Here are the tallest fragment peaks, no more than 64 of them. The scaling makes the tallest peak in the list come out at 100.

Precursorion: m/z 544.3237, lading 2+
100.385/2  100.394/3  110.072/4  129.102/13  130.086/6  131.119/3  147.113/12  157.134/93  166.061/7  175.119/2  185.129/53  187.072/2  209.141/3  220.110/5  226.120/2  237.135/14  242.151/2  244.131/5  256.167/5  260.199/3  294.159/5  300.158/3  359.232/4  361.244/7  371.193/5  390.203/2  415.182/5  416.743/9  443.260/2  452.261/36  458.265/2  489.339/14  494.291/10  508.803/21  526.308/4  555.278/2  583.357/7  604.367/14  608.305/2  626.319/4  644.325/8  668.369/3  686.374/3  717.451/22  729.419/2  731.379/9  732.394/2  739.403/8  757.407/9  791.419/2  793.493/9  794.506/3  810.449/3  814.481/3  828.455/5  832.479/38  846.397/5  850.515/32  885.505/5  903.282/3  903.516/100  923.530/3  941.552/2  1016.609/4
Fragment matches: 147.113 (y1+ +K), 260.199 (y2+ +I), 361.244 (y3+ +T), 489.339 (y4+ +K), 604.367 (y5+ +D), 717.451 (y6+ +L), 359.232 (y6++), 832.479 (y7+ +D), 416.743 (y7++), 903.516 (y8+ +A), 452.261 (y8++), 508.803 (y9++ +L), 185.129 (b2+ +AL), 256.167 (b3+ +A), 371.193 (b4+ +D), 828.455 (b8+), 129.102 (y1-H2O+), 130.086 (y1-NH3+), 885.505 (y8-H2O+), 443.260 (y8-H2O++), 157.134 (a2+), 187.072 (internal AD), 244.131 (internal DK), 300.158 (internal LAD), 415.182 (internal ADLD), 458.265 (internal LDKT)
Call: ALADLDKTIK
Confidence: high, 99%
Modified residues: none
Elemental formula: C48H86N12O16
Bond coverage: 9 of 9
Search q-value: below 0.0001
Taxon: Akkermansia muciniphila
Neutral mass: 1086.633 Da
Order taken from the database: none
Apparently also in the isolation window: VHGPIPLPTR/2 at m/z 543.83, with 175.119 (y1+), 237.135 (b2+), 294.159 (b3+), 583.357 (y5+), 793.493 (y7+), 850.515 (y8+)

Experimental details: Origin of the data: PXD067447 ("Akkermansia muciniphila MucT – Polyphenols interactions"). The origin of the sample is Akkermansia muciniphila ATCC BAA-835. Sample conditions: strain: MucT (ATCC BAA-835); material: cells; medium: basal medium; treatment: vehicle control; time: 21 h. The protease here was trypsin. Tandem mass spectra were obtained on Orbitrap Exploris 480 by means of HCD fragmentation.